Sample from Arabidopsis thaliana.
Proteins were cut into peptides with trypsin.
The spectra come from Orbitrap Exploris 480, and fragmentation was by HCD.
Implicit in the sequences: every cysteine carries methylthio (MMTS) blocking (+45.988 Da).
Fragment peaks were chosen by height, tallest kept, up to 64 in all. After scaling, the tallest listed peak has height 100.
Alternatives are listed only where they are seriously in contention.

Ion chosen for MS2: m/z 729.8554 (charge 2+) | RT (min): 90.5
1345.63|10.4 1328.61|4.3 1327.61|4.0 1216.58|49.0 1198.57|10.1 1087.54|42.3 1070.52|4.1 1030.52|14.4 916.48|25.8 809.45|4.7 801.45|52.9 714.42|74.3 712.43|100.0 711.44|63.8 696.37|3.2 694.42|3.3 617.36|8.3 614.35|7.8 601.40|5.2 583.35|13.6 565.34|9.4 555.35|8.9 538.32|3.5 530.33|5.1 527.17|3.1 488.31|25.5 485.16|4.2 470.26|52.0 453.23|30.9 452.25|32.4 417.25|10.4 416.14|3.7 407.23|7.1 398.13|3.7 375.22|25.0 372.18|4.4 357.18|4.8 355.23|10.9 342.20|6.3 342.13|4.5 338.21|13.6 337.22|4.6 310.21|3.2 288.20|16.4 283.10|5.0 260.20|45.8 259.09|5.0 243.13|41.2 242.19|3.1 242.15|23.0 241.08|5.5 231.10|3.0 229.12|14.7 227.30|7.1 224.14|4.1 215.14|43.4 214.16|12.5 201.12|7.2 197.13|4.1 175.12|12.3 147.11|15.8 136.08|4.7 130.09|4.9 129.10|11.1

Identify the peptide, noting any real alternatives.
1) IEEGNDSPSLELR (99%)

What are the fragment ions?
{"175.12": "y1", "288.20": "y2", "417.25": "y3", "530.33": "y4", "617.36": "y5", "714.42": "y6", "801.45": "y7", "916.48": "y8", "1030.52": "y9", "1087.54": "y10", "1216.58": "y11", "1345.63": "y12", "243.13": "b2", "372.18": "b3", "1070.52": "y10-NH3", "1198.57": "y11-H2O", "1327.61": "y12-H2O", "1328.61": "y12-NH3", "215.14": "a2", "201.12": "internal SL", "231.10": "internal EE-CO", "241.08": "internal EE-H2O", "259.09": "internal EE", "416.14": "internal EGND"}